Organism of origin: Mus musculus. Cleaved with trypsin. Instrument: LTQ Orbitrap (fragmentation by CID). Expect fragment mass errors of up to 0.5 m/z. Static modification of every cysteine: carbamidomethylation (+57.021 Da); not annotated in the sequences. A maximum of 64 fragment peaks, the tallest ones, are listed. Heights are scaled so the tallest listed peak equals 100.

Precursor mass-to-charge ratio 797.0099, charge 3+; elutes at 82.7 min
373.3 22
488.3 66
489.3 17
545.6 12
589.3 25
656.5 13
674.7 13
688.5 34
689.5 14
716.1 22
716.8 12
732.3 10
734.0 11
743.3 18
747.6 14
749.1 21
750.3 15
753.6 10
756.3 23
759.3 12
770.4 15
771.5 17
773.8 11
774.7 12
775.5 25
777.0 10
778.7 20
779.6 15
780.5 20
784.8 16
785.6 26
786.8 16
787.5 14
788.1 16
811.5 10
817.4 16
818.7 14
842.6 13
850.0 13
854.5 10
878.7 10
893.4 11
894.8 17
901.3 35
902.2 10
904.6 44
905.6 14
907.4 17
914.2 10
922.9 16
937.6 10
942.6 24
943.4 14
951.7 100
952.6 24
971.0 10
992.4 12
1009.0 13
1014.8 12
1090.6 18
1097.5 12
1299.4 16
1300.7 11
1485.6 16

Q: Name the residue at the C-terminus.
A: K (lysine).

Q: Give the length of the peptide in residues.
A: Number of residues: 20.

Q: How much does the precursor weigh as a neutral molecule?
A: It is 2388.008 Da, since (m/z − 1.00728) × 3 gives that value.

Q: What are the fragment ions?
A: 373.3 (y3), 488.3 (y4), 589.3 (y5), 688.5 (y6), 817.4 (y7), 904.6 (y8), 1090.6 (y9), 894.8 (y15++), 922.9 (y16++), 1097.5 (b9), 1485.6 (b12), 743.3 (b12++), 901.3 (b15++), 951.7 (b16++), 1009.0 (b17++), 732.3 (b6-NH3), 842.6 (b14-H2O++), 942.6 (b16-H2O++), 489.3 (y4 isotope), 689.5 (y6 isotope), 905.6 (y8 isotope)

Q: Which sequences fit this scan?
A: ENDWGFSNFMAWSEVTDPEK (99%)

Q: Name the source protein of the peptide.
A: Ubiquitin carboxyl-terminal hydrolase 7 (Usp7, Q6A4J8), residues 163 to 182.

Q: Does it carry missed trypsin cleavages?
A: None.

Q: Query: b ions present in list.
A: b9, b12, b15, b16 and b17.